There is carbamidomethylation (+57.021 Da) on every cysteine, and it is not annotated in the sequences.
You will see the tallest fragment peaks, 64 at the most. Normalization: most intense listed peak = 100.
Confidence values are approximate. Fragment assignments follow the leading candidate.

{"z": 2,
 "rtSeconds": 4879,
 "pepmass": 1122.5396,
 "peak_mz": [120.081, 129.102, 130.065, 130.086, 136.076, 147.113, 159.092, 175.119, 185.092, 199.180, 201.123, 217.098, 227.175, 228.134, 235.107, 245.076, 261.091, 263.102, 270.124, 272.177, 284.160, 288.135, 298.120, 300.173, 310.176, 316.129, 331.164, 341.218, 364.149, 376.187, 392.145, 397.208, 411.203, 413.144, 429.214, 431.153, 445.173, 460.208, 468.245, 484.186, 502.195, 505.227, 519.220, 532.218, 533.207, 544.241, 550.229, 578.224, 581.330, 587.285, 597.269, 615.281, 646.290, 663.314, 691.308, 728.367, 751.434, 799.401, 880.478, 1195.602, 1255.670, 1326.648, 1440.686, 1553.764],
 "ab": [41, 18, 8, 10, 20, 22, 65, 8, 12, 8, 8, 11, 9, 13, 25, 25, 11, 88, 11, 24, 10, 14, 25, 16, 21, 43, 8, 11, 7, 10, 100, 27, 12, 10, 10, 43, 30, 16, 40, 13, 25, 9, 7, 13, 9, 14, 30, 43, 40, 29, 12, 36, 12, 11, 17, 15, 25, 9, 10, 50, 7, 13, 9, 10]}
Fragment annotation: y_1 +K (147.113), y_2 +Y (310.176), y_3 +S (397.208), y_4 +A (468.245), y_5 +I (581.330), y_7 +GI (751.434), y_8 +E (880.478), y_11 +PSM (1195.602), y_12 +M (1326.648), y_13 +N (1440.686), y_14 +L (1553.764), b_2 +FD (263.102), b_3 +E (392.145), b_4 +W (578.224), b_5 +I (691.308), y_1-H2O (129.102), y_1-NH3 (130.086), a_2 (235.107), a_3 (364.149), a_4 (550.229), a_5 (663.314), int. PS (185.092), int. IL-CO (199.180), int. IL (227.175), int. LN (228.134), int. DE (245.076), int. ME (261.091), int. WI-CO (272.177), int. EW-CO (288.135), int. EW-H2O (298.120), int. WI (300.173), int. EW (316.129), int. ILN (341.218), int. EWI-H2O (411.203), int. DEW-H2O (413.144), int. EWI (429.214), int. DEW (431.153), int. PSME (445.173), int. PSMEG (502.195), int. DEWI (544.241), int. PSMEGI (615.281), immonium F (120.081), immonium Y (136.076), immonium W (159.092)
First choice: FDEWILNMPSMEGIIASYK, probability 99%
Mods: none; Formula: C103H154N22O30S2; Calculated mass: 2243.0643 Da; Explained intensity: 83%; Cleavages seen: 14 of 18; Source protein: Conserved domain protein (TDE_2566, Q73JZ9); Residues: 196-214; Observed mass: 2243.065 Da

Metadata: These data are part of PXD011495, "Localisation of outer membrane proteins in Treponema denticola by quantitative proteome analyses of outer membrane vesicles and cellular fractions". The sample was taken from Treponema denticola ATCC 35405. Recorded for this sample: strain: ATCC 35405. The digestion used trypsin. The data come from Q Exactive.